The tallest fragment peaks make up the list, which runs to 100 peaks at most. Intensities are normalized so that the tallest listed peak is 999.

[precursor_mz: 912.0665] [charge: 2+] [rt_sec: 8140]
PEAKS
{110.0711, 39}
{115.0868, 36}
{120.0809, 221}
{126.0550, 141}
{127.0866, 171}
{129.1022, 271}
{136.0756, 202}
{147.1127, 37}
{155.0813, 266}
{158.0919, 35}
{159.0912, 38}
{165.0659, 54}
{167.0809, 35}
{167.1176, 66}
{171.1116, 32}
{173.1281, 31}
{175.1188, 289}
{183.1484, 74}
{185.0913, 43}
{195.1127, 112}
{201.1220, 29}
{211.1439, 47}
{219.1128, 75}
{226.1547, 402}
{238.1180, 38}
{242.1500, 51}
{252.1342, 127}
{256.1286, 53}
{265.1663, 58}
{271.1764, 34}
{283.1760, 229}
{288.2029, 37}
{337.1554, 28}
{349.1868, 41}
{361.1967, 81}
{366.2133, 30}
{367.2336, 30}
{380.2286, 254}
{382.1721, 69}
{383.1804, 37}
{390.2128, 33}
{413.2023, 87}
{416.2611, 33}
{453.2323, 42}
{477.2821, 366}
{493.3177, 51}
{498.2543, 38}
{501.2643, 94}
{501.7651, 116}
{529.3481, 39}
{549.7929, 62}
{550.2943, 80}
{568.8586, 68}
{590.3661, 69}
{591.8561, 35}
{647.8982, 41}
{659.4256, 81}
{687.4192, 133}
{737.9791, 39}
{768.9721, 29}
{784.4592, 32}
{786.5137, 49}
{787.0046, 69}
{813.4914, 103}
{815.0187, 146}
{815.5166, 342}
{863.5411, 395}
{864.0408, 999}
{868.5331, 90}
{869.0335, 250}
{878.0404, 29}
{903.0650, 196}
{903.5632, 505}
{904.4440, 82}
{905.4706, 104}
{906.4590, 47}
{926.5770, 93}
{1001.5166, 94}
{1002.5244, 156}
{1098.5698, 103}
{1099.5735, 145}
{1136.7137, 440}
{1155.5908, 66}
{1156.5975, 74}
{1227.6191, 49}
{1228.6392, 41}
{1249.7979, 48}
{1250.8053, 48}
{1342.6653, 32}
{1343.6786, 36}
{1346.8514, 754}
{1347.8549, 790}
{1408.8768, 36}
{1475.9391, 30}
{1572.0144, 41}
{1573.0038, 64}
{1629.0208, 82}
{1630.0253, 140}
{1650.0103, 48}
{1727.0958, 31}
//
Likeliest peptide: PPGPKPLPILGNLLQLR [99%]
PTMs: none
Formula: C86H147N23O20
Precursor mass error: -0.5 ppm
Intensity explained: 43%
Backbone bonds with an ion: 13 of 16
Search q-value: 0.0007
From protein: Cytochrome P450 2F2 (Cyp2f2, P33267)
Protein's organism: Mus musculus
Specificity: one end was not made by the enzyme
Matched peaks: 158.09: y1-NH3, 167.12: a2, 175.12: y1, 195.11: b2, 252.13: b3, 271.18: y2-NH3, 283.18: int. GPK, 288.20: y2, 349.19: b4, 380.23: int. PGPK, 416.26: y3, 477.28: b5, 529.35: y4, 568.86: y10²⁺, 590.37: int. PGPKPL, 647.90: b13²⁺, 659.43: a7, 687.42: b7, 737.98: y13²⁺, 813.49: y7, 815.02: y15²⁺, 863.54: y16²⁺, 903.07: p-H2O²⁺, 926.58: y8, 1136.71: y10, 1249.80: y11, 1250.81: y11 isotope, 1346.85: y12, 1347.85: y12 isotope, 1629.02: y15, 1630.03: y15 isotope

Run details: The sample under study is from Mus musculus. The sample: genotype: wild type; material: lung; extract: integral membrane fraction (carbonate-extracted); time: adult. Peptides were produced with trypsin as the protease.